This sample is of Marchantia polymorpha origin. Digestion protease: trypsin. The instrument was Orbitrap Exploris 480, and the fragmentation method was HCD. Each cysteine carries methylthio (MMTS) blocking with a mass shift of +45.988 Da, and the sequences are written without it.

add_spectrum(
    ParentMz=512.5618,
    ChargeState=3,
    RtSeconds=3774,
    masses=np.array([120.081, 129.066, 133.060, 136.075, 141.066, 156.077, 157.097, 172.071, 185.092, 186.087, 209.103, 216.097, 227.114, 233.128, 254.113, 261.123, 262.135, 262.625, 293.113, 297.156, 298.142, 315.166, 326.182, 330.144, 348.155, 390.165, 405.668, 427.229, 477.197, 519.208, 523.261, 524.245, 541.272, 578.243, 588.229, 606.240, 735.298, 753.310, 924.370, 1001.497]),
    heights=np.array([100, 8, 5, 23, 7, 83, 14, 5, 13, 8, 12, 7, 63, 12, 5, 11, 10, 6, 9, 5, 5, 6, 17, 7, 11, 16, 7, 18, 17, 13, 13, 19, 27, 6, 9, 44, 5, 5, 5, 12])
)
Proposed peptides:
#1 SPYEEFGGGANTVAH, high, 99%
Molecular formula: C67H94N18O24
Calculated mass: 1534.6688 Da
Share of listed intensity explained: 95%
Organism: Marchantia polymorpha
Residues the ladder does not order: S1-P2
Ion assignments:
ion	m/z
F immonium	120.081
internal GA	129.066
Y immonium	136.075
y1	156.077
a2	157.097
internal GGG	172.071
b2	185.092
internal AN	186.087
y2-H2O	209.103
internal NT	216.097
y2	227.114
internal PY-CO	233.128
internal PY	261.123
y5-H2O++	262.135
y5-NH3++	262.625
internal YE	293.113
internal NTV-H2O	297.156
y6-NH3++	298.142
internal NTV	315.166
y3	326.182
b3-H2O	330.144
b3	348.155
internal PYE	390.165
y4	427.229
b4	477.197
internal PYEE	519.208
y5-H2O	523.261
y5-NH3	524.245
y5	541.272
a5	578.243
b5-H2O	588.229
b5	606.240
b6-H2O	735.298
b6	753.310
b9	924.370